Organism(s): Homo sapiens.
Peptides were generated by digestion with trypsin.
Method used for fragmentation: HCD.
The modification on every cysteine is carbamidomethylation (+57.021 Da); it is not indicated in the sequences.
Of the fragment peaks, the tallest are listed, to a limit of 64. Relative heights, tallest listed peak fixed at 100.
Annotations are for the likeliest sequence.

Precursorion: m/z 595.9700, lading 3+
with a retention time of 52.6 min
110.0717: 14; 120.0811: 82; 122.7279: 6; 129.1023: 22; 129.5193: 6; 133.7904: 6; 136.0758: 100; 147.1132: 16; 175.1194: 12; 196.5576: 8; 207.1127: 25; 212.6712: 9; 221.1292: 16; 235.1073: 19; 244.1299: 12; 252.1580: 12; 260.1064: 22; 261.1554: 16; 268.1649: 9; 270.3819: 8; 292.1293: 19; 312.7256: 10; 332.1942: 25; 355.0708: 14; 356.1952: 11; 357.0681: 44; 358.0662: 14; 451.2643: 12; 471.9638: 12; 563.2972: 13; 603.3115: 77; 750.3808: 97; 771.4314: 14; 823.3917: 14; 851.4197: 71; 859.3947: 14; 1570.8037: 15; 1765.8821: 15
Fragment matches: 120.0811 F immonium, 129.1023 y1-H2O, 136.0758 Y immonium, 147.1132 y1, 207.1127 a2, 235.1073 b2, 244.1299 y2-NH3, 260.1064 int. AGM, 261.1554 y2, 292.1293 b3, 332.1942 y3, 603.3115 y6, 750.3808 y7, 851.4197 y8
Proposed peptides: {"YAGMALTNLTFGDVANK": "strong"}
Chemical formula: C79H124N20O25S; Mass error: +6.4 ppm; Matched intensity: 66%; Protein's organism: Homo sapiens; Precursor neutral mass: 1784.888 Da; Order taken from the database: Y1-A2, M4-L9, G12-V14